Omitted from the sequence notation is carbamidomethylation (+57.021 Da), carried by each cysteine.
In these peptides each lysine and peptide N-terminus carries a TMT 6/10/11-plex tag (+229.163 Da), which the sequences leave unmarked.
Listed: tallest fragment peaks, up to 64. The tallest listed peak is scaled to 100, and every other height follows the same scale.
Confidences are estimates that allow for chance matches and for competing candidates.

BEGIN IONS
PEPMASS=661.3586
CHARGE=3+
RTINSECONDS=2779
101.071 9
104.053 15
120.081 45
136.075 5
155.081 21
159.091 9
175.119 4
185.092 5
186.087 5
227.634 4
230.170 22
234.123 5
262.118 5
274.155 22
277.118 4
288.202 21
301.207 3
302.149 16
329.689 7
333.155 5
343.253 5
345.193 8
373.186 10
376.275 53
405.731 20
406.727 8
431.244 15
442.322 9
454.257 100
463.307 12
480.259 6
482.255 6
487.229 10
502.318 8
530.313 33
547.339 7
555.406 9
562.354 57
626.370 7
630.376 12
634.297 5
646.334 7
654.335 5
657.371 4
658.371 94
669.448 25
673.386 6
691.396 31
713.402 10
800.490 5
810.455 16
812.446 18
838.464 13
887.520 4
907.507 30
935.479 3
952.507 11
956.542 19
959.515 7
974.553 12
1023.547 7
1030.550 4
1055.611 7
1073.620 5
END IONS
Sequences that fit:
1. GGSVQPGFANFEWK (99%)
Formula: C87[13C]8H138N20[15N]2O24 | Calculated mass: 1981.0463 Da | Precursor mass error: +3.8 ppm | Intensity explained: 56% | Cleavages seen: 10 of 13 | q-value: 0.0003 | Species: Oceanidesulfovibrio marinus | Order not shown by the fragments: G1-S3, P6-G7
Fragment matches: 376.275 (y1 +K), 562.354 (y2 +W), 691.396 (y3 +E), 838.464 (y4 +F), 952.507 (y5 +N), 1023.547 (y6 +A), 431.244 (b3 +GGS), 530.313 (b4 +V), 658.371 (b5 +Q), 812.446 (b7 +PG), 959.515 (b8 +F), 1030.550 (b9 +A), 673.386 (y3-H2O), 935.479 (y5-NH3), 654.335 (y9-NH3²⁺), 502.318 (a4), 630.376 (a5), 155.081 (int. PG), 186.087 (int. AN), 234.123 (int. NF-CO), 262.118 (int. NF), 277.118 (int. FE), 302.149 (int. PGF), 333.155 (int. FAN), 373.186 (int. PGFA), 487.229 (int. PGFAN), 634.297 (int. PGFANF), 101.071 (imm. Q), 120.081 (imm. F), 159.091 (imm. W), 230.170 (whole tag)
Probable second peptide in the scan: LVINMSSVPPSYSK/3 at m/z 660.71, with 442.322 (b2), 463.307 (y2), 555.406 (b3), 626.370 (y3), 669.448 (b4), 713.402 (y4), 800.490 (b5), 810.455 (y5), 887.520 (b6), 907.507 (y6), 974.553 (b7), 1073.620 (b8)

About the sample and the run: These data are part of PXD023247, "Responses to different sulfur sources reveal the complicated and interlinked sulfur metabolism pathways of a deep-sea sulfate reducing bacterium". The sample material stems from Oceanidesulfovibrio marinus. The sample: run type: fraction series; strain: CS1; material: cells. The peptides come from proteins digested with trypsin. How were the spectra acquired? On Q Exactive Plus, using HCD.